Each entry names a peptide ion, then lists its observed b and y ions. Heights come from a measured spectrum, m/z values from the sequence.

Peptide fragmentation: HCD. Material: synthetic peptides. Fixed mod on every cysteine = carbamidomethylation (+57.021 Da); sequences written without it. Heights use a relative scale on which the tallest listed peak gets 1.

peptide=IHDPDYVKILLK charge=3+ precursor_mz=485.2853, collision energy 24
147.113 : 0.276 [y1],
187.144 : 0.013 [y3++],
251.150 : 0.542 [b2],
260.197 : 0.066 [y2],
307.734 : 0.060 [y5++],
357.268 : 0.030 [y6++],
366.177 : 0.316 [b3],
373.281 : 0.039 [y3],
438.799 : 0.418 [y7++],
486.365 : 0.084 [y4],
496.313 : 0.021 [y8++],
541.287 : 0.131 [b9++],
544.839 : 0.734 [y9++],
578.257 : 0.169 [b5],
597.830 : 0.152 [b10++],
602.353 : 1.000 [y10++],
614.460 : 0.170 [y5],
654.372 : 0.148 [b11++],
670.882 : 0.303 [y11++],
713.528 : 0.038 [y6],
741.320 : 0.097 [b6],
840.389 : 0.094 [b7]

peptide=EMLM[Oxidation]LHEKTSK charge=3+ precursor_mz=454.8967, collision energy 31
147.113 : 0.230 [y1],
232.147 : 0.007 [y4++],
234.145 : 0.177 [y2],
261.090 : 0.035 [b2],
296.669 : 0.026 [y5++],
335.193 : 0.203 [y3],
365.198 : 0.569 [y6++],
421.740 : 0.505 [y7++],
495.258 : 1.000 [y8++],
551.800 : 0.985 [y9++],
565.273 : 0.023 [b9++],
592.330 : 0.375 [y5],
608.789 : 0.019 [b10++],
617.320 : 0.100 [y10++],
729.389 : 0.423 [y6],
842.473 : 0.277 [y7],
989.508 : 0.021 [y8]

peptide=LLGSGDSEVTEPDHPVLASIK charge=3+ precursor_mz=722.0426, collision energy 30
147.113 : 0.204 [y1],
227.175 : 0.691 [b2],
260.197 : 0.099 [y2],
284.197 : 0.162 [b3],
347.229 : 0.152 [y3],
371.229 : 0.049 [b4],
418.266 : 0.123 [y4],
432.769 : 0.085 [y8++],
531.350 : 0.075 [y5],
538.809 : 0.187 [y10++],
543.277 : 0.030 [b6],
603.330 : 0.040 [y11++],
653.854 : 0.175 [y12++],
703.388 : 0.220 [y13++],
727.471 : 0.306 [y7],
767.909 : 0.083 [y14++],
811.425 : 0.192 [y15++],
864.530 : 0.124 [y8],
868.939 : 0.115 [y16++],
897.449 : 0.242 [y17++],
940.965 : 0.166 [y18++],
969.476 : 1.000 [y19++],
1026.018 : 0.215 [y20++],
1076.610 : 0.589 [y10],
1205.652 : 0.159 [y11],
1306.700 : 0.296 [y12],
1405.769 : 0.079 [y13]

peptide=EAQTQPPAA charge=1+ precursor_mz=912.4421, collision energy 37
161.092 : 0.031 [y2],
201.087 : 0.012 [b2],
258.145 : 0.521 [y3],
329.146 : 0.065 [b3],
355.198 : 1.000 [y4],
430.193 : 0.028 [b4]

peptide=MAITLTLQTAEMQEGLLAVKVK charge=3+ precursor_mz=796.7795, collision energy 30
147.113 : 0.182 [y1],
203.085 : 1.000 [b2],
246.181 : 0.126 [y2],
316.169 : 0.339 [b3],
374.276 : 0.380 [y3],
417.217 : 0.378 [b4],
473.345 : 0.180 [y4],
530.301 : 0.078 [b5],
544.382 : 0.247 [y5],
608.360 : 0.079 [y11++],
631.348 : 0.089 [b6],
657.466 : 0.165 [y6],
708.400 : 0.121 [y13++],
758.924 : 0.166 [y14++],
822.953 : 0.372 [y15++],
827.571 : 0.287 [y8],
879.495 : 0.323 [y16++],
930.019 : 0.617 [y17++],
956.614 : 0.268 [y9],
986.561 : 0.475 [y18++],
1037.085 : 0.582 [y19++],
1072.079 : 0.063 [b20++],
1084.672 : 0.230 [y10],
1093.627 : 0.247 [y20++],
1129.145 : 0.096 [y21++],
1215.713 : 0.237 [y11],
1344.755 : 0.240 [y12],
1415.793 : 0.222 [y13],
1516.840 : 0.288 [y14],
1644.899 : 0.080 [y15]

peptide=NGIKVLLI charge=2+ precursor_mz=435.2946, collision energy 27
132.102 : 1.000 [y1],
172.072 : 0.162 [b2],
245.186 : 0.215 [y2],
285.156 : 0.185 [b3],
512.319 : 0.244 [b5],
585.433 : 0.192 [y5],
625.403 : 0.872 [b6],
738.487 : 0.377 [b7]

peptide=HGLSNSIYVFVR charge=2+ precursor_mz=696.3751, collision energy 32
175.119 : 0.245 [y1],
195.088 : 0.985 [b2],
274.187 : 0.043 [y2],
308.172 : 0.319 [b3],
395.204 : 0.068 [b4],
421.256 : 0.129 [y3],
436.717 : 0.020 [b8++],
486.251 : 0.013 [b9++],
509.247 : 0.060 [b5],
520.324 : 0.096 [y4],
596.279 : 0.054 [b6],
683.388 : 0.256 [y5],
709.363 : 0.058 [b7],
796.472 : 0.121 [y6],
872.426 : 0.064 [b8],
883.504 : 0.215 [y7],
971.495 : 0.065 [b9],
997.547 : 0.239 [y8],
1084.579 : 0.701 [y9],
1118.563 : 0.040 [b10],
1197.663 : 0.496 [y10],
1217.631 : 0.020 [b11],
1254.684 : 1.000 [y11]

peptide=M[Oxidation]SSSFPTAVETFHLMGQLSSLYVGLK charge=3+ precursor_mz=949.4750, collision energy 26
235.075 : 0.246 [b2],
317.218 : 0.130 [y3],
322.107 : 0.065 [b3],
409.139 : 0.041 [b4],
416.287 : 0.049 [y4],
556.207 : 0.047 [b5],
579.350 : 0.056 [y5],
866.498 : 0.062 [y8],
979.582 : 0.057 [y9],
1047.059 : 0.060 [y19++],
1097.583 : 0.080 [y20++],
1146.109 : 1.000 [y21++],
1164.662 : 0.069 [y11],
1219.643 : 0.181 [y22++],
1263.159 : 0.169 [y23++],
1295.703 : 0.087 [y12],
1306.675 : 0.155 [y24++],
1350.191 : 0.072 [y25++],
1408.787 : 0.071 [y13]

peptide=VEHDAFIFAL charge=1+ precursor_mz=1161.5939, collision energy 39
203.139 : 0.011 [y2],
229.118 : 0.036 [b2],
366.177 : 0.472 [b3],
481.204 : 0.906 [b4],
552.241 : 1.000 [b5],
699.310 : 0.559 [b6],
812.394 : 0.078 [b7],
959.462 : 0.017 [b8]

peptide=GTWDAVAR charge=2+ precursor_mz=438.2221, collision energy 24
159.076 : 0.270 [b2],
175.119 : 0.081 [y1],
246.156 : 0.120 [y2],
345.156 : 0.016 [b3],
345.224 : 0.198 [y3],
359.188 : 0.451 [y6++],
409.711 : 0.036 [y7++],
416.262 : 0.542 [y4],
460.183 : 0.027 [b4],
531.220 : 0.027 [b5],
531.289 : 1.000 [y5],
717.368 : 0.785 [y6]

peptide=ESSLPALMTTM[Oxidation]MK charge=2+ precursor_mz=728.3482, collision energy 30
147.113 : 0.033 [y1],
217.082 : 0.041 [b2],
304.114 : 0.179 [b3],
425.189 : 0.049 [y3],
520.253 : 0.280 [y9++],
526.236 : 0.052 [y4],
576.795 : 0.015 [y10++],
627.284 : 0.137 [y5],
758.325 : 0.195 [y6],
871.409 : 0.144 [y7],
942.446 : 0.108 [y8],
1039.498 : 1.000 [y9],
1152.583 : 0.039 [y10]

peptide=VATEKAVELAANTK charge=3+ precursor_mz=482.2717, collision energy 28
147.113 : 0.041 [y1],
171.113 : 0.340 [b2],
248.160 : 0.071 [y2],
252.642 : 0.032 [y5++],
272.160 : 0.020 [b3],
309.184 : 0.051 [y6++],
350.205 : 0.005 [b7++],
362.203 : 0.085 [y3],
401.203 : 0.009 [b4],
414.727 : 0.028 [b8++],
433.241 : 0.228 [y4],
471.269 : 0.015 [b9++],
504.278 : 0.462 [y5],
522.806 : 0.242 [y10++],
529.298 : 0.073 [b5],
587.327 : 0.078 [y11++],
600.335 : 0.109 [b6],
617.362 : 0.278 [y6],
637.851 : 1.000 [y12++],
673.370 : 0.901 [y13++],
699.404 : 0.052 [b7],
746.404 : 0.188 [y7],
828.446 : 0.119 [b8],
845.473 : 0.129 [y8],
916.510 : 0.169 [y9],
941.530 : 0.015 [b9],
1044.605 : 0.040 [y10],
1173.647 : 0.004 [y11]

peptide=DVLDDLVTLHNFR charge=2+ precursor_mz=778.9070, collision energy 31
175.119 : 0.063 [y1],
215.103 : 0.472 [b2],
322.187 : 0.060 [y2],
328.187 : 0.151 [b3],
394.214 : 0.032 [y6++],
436.230 : 0.174 [y3],
443.214 : 0.127 [b4],
443.748 : 0.048 [y7++],
500.290 : 0.067 [y8++],
557.804 : 0.087 [y9++],
558.241 : 0.242 [b5],
573.289 : 0.434 [y4],
615.317 : 0.091 [y10++],
671.325 : 0.167 [b6],
671.859 : 0.295 [y11++],
686.373 : 0.264 [y5],
721.394 : 0.036 [y12++],
770.393 : 0.116 [b7],
787.421 : 1.000 [y6],
871.441 : 0.024 [b8],
886.489 : 0.649 [y7],
999.573 : 0.236 [y8],
1114.600 : 0.247 [y9],
1121.584 : 0.027 [b10],
1229.627 : 0.419 [y10],
1342.711 : 0.159 [y11]